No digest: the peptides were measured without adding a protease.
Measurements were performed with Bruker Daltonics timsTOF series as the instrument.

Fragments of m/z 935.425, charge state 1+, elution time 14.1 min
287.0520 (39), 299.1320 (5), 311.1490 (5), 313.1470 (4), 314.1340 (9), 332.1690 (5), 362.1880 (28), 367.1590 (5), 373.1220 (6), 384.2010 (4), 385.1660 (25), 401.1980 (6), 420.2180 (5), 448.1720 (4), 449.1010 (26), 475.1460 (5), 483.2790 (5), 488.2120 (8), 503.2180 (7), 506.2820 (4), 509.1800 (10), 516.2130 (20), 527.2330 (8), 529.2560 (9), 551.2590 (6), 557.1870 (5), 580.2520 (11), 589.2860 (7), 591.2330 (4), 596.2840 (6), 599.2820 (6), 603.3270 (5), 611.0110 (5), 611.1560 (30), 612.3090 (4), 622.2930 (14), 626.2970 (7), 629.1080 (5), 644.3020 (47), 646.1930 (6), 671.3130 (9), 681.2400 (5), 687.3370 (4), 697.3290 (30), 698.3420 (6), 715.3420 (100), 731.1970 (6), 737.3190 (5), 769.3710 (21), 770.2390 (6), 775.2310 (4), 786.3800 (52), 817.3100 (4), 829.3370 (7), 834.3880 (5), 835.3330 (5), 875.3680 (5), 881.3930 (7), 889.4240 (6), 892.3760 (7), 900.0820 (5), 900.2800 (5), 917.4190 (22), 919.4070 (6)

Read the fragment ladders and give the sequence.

The 1+ precursor ion, m/z 935.425, has neutral mass 934.418 Da.

y ions in order from the C-terminus, measured from water plus a proton (19.018):
y? 420.2180: +401.2002 = a stretch that the mass alone does not identify
y? 551.2590: +131.0410 = M
y? 622.2930: +71.0340 = A
y? 737.3190: +115.0260 = D
y? 834.3880: +97.0690 = P
Gap between the last y ion and the whole peptide (MH+): 101.04 = T

Reading the b ions from the N-terminus, with a proton (1.007) as the start:
b? 314.1340: +313.1267 = a stretch that the mass alone does not identify
b? 385.1660: +71.0320 = A
b? 516.2130: +131.0470 = M
b? 644.3020: +128.0890 = K
b? 715.3420: +71.0400 = A
b? 786.3800: +71.0380 = A
Difference between MH+ less water and the last b ion: 131.03 = M

TPDAMKAAM matches; calculated mass 934.425 Da.

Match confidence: high
Assigned peaks:
m/z 314.1340: b(3)
m/z 367.1590: b(4)-H2O
m/z 385.1660: b(4)
m/z 420.2180: y(4)
m/z 488.2120: a(5)
m/z 516.2130: b(5)
m/z 551.2590: y(5)
m/z 622.2930: y(6)
m/z 626.2970: b(6)-H2O
m/z 644.3020: b(6)
m/z 687.3370: a(7)
m/z 697.3290: b(7)-H2O
m/z 698.3420: b(7)-NH3
m/z 715.3420: b(7)
m/z 737.3190: y(7)
m/z 769.3710: b(8)-NH3
m/z 786.3800: b(8)
m/z 834.3880: y(8)
m/z 917.4190: parent-H2O